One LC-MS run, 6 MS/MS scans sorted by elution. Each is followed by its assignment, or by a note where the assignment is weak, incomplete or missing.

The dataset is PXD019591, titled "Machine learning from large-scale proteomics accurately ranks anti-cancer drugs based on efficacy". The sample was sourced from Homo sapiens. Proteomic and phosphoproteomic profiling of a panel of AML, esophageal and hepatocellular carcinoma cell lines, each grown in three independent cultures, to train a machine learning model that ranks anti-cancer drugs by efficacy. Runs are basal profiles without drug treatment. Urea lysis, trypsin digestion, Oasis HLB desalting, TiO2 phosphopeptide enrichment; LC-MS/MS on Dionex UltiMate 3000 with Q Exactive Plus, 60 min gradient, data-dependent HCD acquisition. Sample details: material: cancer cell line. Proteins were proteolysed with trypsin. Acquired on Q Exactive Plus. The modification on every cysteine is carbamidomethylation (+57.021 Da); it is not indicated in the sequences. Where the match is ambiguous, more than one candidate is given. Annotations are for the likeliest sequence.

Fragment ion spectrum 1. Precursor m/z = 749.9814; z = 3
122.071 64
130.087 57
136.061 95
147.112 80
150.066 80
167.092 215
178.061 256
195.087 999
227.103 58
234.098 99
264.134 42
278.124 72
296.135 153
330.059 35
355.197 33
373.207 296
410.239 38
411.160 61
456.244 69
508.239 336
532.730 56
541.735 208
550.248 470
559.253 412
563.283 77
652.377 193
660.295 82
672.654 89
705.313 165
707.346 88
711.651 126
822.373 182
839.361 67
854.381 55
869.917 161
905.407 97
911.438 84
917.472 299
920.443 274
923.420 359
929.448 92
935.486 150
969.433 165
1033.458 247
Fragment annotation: y1-NH3 130.087 | y1 147.112 | a2 167.092 | b2 195.087 | internal-PE 227.103 | b3-H2O 278.124 | b3 296.135 | y3-H2O 355.197 | y3 373.207 | b4 411.160 | y4-H3PO4 456.244 | b11-H3PO4++ 559.253 | b8 854.381 | y9-H3PO4 935.486 | y9 1033.458
Best candidate: GHTDTEGRPPS(ph)PPPTST(ph)PEK, leaning; GHTDTEGRPPS(ph)PPPTS(ph)TPEK, doubtful
The peaks do not settle the modification site.

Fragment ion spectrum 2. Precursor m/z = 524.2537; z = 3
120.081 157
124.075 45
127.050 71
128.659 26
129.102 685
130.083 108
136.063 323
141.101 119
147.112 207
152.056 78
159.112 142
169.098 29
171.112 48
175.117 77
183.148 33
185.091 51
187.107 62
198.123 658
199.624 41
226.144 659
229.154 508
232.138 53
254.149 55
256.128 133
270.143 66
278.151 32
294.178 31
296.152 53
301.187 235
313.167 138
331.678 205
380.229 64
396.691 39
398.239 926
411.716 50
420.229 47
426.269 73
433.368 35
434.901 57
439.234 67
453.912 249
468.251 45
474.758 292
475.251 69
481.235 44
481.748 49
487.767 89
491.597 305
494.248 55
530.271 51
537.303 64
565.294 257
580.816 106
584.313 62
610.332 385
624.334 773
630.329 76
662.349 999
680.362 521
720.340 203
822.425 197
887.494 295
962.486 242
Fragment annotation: imm F 120.081 | b2-H3PO4 127.050 | y1-H2O 129.102 | y1 147.112 | y2 294.178 | y6++ 331.678 | y9++ 487.767 | parent-H3PO4+++ 491.597 | y10++ 537.303 | y5 565.294 | y11++ 580.816 | y12++ 624.334 | y6 662.349 | y8 887.494
Best candidate: GS(ph)VSSVSPKPPSSFK, confident

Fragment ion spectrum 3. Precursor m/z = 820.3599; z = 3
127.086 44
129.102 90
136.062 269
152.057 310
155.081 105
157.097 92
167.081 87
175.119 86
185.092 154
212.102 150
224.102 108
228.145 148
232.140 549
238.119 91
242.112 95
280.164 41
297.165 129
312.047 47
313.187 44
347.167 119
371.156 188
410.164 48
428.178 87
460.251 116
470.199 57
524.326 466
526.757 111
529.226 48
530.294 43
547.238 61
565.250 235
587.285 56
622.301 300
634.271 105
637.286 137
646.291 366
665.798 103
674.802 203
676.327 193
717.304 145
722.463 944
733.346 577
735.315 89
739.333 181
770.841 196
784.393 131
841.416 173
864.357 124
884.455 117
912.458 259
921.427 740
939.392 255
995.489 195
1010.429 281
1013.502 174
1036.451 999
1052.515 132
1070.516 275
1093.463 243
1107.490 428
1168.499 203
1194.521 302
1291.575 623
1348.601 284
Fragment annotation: internal-GP-CO 127.086 | internal-GP 155.081 | internal-PS-CO 157.097 | internal-PS-H2O 167.081 | y1 175.119 | internal-PS 185.092 | internal-GPS-H2O 224.102 | b2 228.145 | y2 232.140 | internal-GPS 242.112 | b3-H3PO4 297.165 | y3 347.167 | internal-PSAD 371.156 | y4 460.251 | b9++ 470.199 | b5-H2O 547.238 | b5 565.250 | b6-H2O 634.271 | y13-H2O++ 637.286 | y13++ 646.291 | y14-H2O++ 665.798 | y14++ 674.802 | y6 676.327 | y7 733.346 | b7-H2O 735.315 | b8-H3PO4 784.393 | b9-H3PO4 841.416 | b8-H2O 864.357 | b10-H3PO4 912.458 | y9 921.427 | b9 939.392 | b10 1010.429 | b11-H3PO4 1013.502 | y10 1036.451 | b12-H3PO4 1070.516 | b11-H2O 1093.463 | y11 1107.490 | b12 1168.499 | y12 1194.521 | y13 1291.575 | y14 1348.601
Best candidate: RAS(ph)GLSTEGATGPSADTSGSELDGR, confident

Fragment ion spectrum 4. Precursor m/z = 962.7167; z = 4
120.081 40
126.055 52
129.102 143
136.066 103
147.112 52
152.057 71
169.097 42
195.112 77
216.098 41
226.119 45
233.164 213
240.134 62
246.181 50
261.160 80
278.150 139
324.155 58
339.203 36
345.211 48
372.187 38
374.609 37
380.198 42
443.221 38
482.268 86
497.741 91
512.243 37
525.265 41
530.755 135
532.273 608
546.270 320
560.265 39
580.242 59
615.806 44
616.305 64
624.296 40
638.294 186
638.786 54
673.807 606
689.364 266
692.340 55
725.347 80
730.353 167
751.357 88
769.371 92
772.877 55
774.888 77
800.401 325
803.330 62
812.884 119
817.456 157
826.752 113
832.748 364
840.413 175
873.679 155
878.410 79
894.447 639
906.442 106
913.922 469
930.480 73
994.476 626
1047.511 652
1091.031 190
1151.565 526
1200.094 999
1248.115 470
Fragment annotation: imm F 120.081 | y1-H2O 129.102 | y1 147.112 | a2 233.164 | internal-APA 240.134 | b2 261.160 | y2 278.150 | internal-PPE 324.155 | internal-PAAV 339.203 | internal-AVNS 372.187 | y12-H2O++ 615.806 | y12-NH3++ 616.305 | y6 689.364 | y14++ 725.347 | y15++ 774.888 | y25+++ 800.401 | y7 817.456 | y26+++ 832.748 | y18++ 894.447 | y24++ 1151.565 | y25++ 1200.094
Best candidate: IFPPETSAS(ph)VAATPPPSTASAPAAVNSSASADKPLSNMK, doubtful; IFPPETSASVAAT(ph)PPPSTASAPAAVNSSASADKPLSNMK, doubtful; IFPPETS(ph)ASVAATPPPSTASAPAAVNSSASADKPLSNMK, doubtful; IFPPET(ph)SASVAATPPPSTASAPAAVNSSASADKPLSNMK, doubtful
The peaks do not settle the modification site.

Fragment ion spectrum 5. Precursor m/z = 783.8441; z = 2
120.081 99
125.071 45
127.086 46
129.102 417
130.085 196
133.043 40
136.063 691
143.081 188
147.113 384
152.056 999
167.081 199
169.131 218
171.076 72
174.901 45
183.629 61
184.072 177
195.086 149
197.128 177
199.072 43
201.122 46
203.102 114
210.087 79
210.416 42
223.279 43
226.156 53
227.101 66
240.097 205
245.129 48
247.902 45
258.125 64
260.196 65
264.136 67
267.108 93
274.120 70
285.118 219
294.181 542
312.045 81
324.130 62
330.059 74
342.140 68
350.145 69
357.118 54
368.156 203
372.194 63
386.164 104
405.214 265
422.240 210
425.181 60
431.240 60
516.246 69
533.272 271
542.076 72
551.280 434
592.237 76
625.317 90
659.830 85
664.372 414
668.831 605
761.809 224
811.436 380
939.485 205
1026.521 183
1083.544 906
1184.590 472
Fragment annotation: imm F 120.081 | y1-H2O 129.102 | y1-NH3 130.085 | y1 147.113 | b3-H3PO4 184.072 | internal-TT 203.102 | b4-H3PO4 285.118 | y2 294.181 | b5-H3PO4 386.164 | y3-NH3 405.214 | y3 422.240 | y4-H2O 533.272 | y4 551.280 | y5 664.372 | y6 811.436 | y7 939.485 | y8 1026.521 | y9 1083.544 | y10 1184.590
Best candidate: GGS(ph)TTGSQFLEQFK, fairly confident; GGST(ph)TGSQFLEQFK, doubtful
The peaks do not settle the modification site.

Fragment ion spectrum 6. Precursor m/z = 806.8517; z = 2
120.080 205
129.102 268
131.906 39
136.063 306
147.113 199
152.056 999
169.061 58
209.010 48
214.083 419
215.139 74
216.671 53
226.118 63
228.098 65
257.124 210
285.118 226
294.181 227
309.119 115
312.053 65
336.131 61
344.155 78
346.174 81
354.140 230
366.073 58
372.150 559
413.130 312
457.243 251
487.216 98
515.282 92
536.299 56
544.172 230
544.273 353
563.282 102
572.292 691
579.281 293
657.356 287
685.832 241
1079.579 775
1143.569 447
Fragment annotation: imm F 120.080 | y1-H2O 129.102 | y1 147.113 | b3-H2O 214.083 | b4-H2O 285.118 | y2 294.181 | b5-H3PO4 372.150 | y3 457.243 | y4 544.273 | y9-H2O++ 563.282 | y9++ 572.292 | y5 657.356 | y12-H3PO4++ 685.832 | y9-CH4SO 1079.579 | y9 1143.569
Best candidate: SGSAS(ph)PM(ox)ELLSYFK, tentative; SGS(ph)ASPM(ox)ELLSYFK, tentative
The peaks do not settle the modification site.